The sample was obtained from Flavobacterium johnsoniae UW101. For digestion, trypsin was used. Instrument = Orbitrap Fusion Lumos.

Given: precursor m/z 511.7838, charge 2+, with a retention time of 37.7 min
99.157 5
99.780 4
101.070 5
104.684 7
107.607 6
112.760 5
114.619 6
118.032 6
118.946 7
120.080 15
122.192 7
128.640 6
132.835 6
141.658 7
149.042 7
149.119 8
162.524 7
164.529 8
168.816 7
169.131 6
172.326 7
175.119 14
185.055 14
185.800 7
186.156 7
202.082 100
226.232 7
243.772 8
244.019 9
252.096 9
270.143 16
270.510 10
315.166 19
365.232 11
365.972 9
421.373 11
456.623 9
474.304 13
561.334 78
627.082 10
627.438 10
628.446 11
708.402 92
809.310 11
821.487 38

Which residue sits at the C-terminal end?
That is arginine (R).

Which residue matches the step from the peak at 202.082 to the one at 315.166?
Peak-to-peak difference 113.084; matches leucine or isoleucine (L/I), residue mass 113.084.

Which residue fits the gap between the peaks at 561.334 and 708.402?
A gap of 147.068 fits phenylalanine (F), residue mass 147.068.

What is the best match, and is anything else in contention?
SNLFSVVTR, firm, 99%

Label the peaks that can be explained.
immonium F 120.08
y1 175.12
b2-NH3 185.06
b2 202.08
b3 315.17
y4 474.30
y5 561.33
y6 708.40
y7 821.49